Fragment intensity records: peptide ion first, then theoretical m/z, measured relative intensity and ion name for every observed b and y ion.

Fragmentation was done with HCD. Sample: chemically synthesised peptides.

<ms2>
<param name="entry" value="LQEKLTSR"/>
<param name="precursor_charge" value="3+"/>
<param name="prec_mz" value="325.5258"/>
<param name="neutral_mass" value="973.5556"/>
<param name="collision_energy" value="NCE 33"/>
<peak_mz>175.119 242.150 262.151 302.692 363.199 476.283 604.378 733.420</peak_mz>
<rel>450 40 280 50 999 969 400 70</rel>
<annotation>"y1" "b2" "y2" "y5^2" "y3" "y4" "y5" "y6"</annotation>
</ms2>

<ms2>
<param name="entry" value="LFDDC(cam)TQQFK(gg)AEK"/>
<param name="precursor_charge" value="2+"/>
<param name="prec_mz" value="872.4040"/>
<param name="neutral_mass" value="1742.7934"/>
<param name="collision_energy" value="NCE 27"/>
<peak_mz>147.113 261.160 276.155 347.193 376.187 491.214 589.330 627.301 684.814 736.399 742.328 815.862 864.457 992.516 1093.564 1253.594 1368.621 1397.615 1483.648</peak_mz>
<rel>350 599 390 929 519 430 809 210 270 669 879 649 759 639 999 430 589 270 739</rel>
<annotation>"y1" "b2" "y2" "y3" "b3" "b4" "y4" "y9^2" "y10^2" "y5" "y11^2" "y12^2" "y6" "y7" "y8" "y9" "y10" "b10" "y11"</annotation>
</ms2>

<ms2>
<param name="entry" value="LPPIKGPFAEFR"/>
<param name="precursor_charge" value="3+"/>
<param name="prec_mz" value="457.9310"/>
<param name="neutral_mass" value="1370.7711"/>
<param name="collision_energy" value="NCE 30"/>
<peak_mz>211.144 308.197 322.187 476.256 522.267 532.798 581.324 629.851 766.388 823.410 951.505 1064.589 1161.641</peak_mz>
<rel>310 30 20 420 20 140 999 340 20 70 639 90 10</rel>
<annotation>"b2" "b3" "y2" "y8^2" "y4" "y9^2" "y10^2" "y11^2" "y6" "y7" "y8" "y9" "y10"</annotation>
</ms2>

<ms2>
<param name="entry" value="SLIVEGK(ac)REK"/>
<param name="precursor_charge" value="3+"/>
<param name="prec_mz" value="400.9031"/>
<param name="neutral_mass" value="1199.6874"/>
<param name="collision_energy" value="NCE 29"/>
<peak_mz>147.113 201.123 314.207 330.195 394.717 432.257 444.251 500.793 557.335 602.362 659.383 788.426 887.495</peak_mz>
<rel>40 380 20 160 310 30 859 769 40 20 509 999 260</rel>
<annotation>"y1" "b2" "b3" "y5^2" "y6^2" "y3" "y7^2" "y8^2" "y9^2" "y4" "y5" "y6" "y7"</annotation>
</ms2>

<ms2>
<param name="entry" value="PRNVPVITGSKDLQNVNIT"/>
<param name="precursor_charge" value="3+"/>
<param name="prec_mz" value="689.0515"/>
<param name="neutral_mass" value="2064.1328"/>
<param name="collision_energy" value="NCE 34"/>
<peak_mz>120.066 233.150 254.161 282.666 332.200 368.204 388.742 467.272 564.325 632.854 663.394 688.362 689.396 753.425 776.478 801.446 810.447 859.981 877.525 917.003 934.547 1021.579 1149.674 1264.701</peak_mz>
<rel>180 240 90 420 150 110 80 569 40 260 999 80 360 420 579 60 649 160 160 270 70 110 40 60</rel>
<annotation>"y1" "y2" "b2" "b5^2" "b6^2" "b3" "b7^2" "b4" "b5" "b12^2" "b6" "y6" "b13^2" "b14^2" "b7" "y7" "b15^2" "b16^2" "b8" "b17^2" "b9" "b10" "b11" "b12"</annotation>
</ms2>

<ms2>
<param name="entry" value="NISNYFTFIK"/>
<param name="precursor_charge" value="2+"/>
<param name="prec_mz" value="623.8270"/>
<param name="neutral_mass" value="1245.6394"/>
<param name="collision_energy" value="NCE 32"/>
<peak_mz>147.113 228.134 260.197 315.166 407.265 508.313 592.273 655.381 818.445 932.488 1019.520 1132.604</peak_mz>
<rel>110 330 90 50 170 220 20 180 120 140 999 10</rel>
<annotation>"y1" "b2" "y2" "b3" "y3" "y4" "b5" "y5" "y6" "y7" "y8" "y9"</annotation>
</ms2>

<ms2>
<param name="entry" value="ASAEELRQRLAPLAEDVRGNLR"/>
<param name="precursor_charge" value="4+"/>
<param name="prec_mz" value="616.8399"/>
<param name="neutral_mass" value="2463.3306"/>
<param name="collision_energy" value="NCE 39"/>
<peak_mz>159.076 175.119 230.114 357.722 415.236 459.267 521.275 613.336 617.330 620.344 655.862 712.404 718.404 726.386 753.923 764.080 769.428 818.444 875.958</peak_mz>
<rel>60 160 20 999 30 70 30 30 290 40 20 10 30 30 30 80 10 40 310</rel>
<annotation>"b2" "y1" "b3" "y6^2" "y7^2" "y4" "b9^2" "b11^2" "b17^3" "y11^2" "y12^2" "y13^2" "b13^2" "b20^3" "b14^2" "b21^3" "y20^3" "b15^2" "b16^2"</annotation>
</ms2>

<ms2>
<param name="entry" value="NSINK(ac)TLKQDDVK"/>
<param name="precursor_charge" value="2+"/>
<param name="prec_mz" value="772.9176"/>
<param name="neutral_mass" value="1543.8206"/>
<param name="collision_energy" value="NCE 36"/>
<peak_mz>147.113 202.082 246.181 315.166 361.208 476.235 604.294 615.838 672.380 732.389 845.473 946.520 1116.626 1230.669 1299.654</peak_mz>
<rel>999 699 889 450 110 110 380 110 140 609 420 609 210 450 110</rel>
<annotation>"y1" "b2" "y2" "b3" "y3" "y4" "y5" "y10^2" "y11^2" "y6" "y7" "y8" "y9" "y10" "b11"</annotation>
</ms2>

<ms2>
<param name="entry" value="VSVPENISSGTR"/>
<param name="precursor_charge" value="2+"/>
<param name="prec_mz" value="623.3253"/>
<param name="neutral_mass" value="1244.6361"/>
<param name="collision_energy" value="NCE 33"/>
<peak_mz>175.119 187.108 333.188 420.220 480.741 507.252 530.275 620.336 734.379 863.422 960.474 1059.543 1146.575</peak_mz>
<rel>30 160 30 70 779 330 60 110 340 200 999 40 40</rel>
<annotation>"y1" "b2" "y3" "y4" "y9^2" "y5" "y10^2" "y6" "y7" "y8" "y9" "y10" "y11"</annotation>
</ms2>

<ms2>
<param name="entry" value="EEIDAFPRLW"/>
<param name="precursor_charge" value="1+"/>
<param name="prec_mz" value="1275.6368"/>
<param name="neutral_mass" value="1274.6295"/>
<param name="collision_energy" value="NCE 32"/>
<peak_mz>259.092 318.181 558.241 571.335 705.309 718.404 789.441 904.468 958.463 1017.552 1071.547 1146.594</peak_mz>
<rel>30 20 50 170 30 50 999 30 110 130 50 60</rel>
<annotation>"b2" "y2" "b5" "y4" "b6" "y5" "y6" "y7" "b8" "y8" "b9" "y9"</annotation>
</ms2>

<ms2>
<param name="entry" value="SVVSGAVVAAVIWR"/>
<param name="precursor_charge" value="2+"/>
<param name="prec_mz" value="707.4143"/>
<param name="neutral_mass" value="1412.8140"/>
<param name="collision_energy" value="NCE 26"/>
<peak_mz>175.119 187.108 286.176 361.198 373.208 474.282 501.267 573.351 600.335 614.364 644.388 715.425 814.493 913.562 984.599 1041.620 1128.652 1227.721</peak_mz>
<rel>230 470 210 140 80 170 290 230 210 140 410 639 999 529 120 340 789 200</rel>
<annotation>"y1" "b2" "b3" "y2" "b4" "y3" "b6" "y4" "b7" "y12^2" "y5" "y6" "y7" "y8" "y9" "y10" "y11" "y12"</annotation>
</ms2>

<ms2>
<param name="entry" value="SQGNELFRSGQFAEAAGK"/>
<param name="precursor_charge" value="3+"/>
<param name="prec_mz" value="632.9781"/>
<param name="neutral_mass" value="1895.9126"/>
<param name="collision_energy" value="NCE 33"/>
<peak_mz>147.113 204.134 216.098 273.119 275.171 346.208 475.251 546.288 561.289 634.823 691.365 693.357 755.886 776.363 812.908 841.418 847.400 878.437 965.469</peak_mz>
<rel>110 350 420 90 250 240 110 120 110 280 290 100 150 20 150 999 20 40 50</rel>
<annotation>"y1" "y2" "b2" "b3" "y3" "y4" "y5" "y6" "y11^2" "y12^2" "y13^2" "y7" "y14^2" "b14^2" "y15^2" "y16^2" "b16^2" "y9" "y10"</annotation>
</ms2>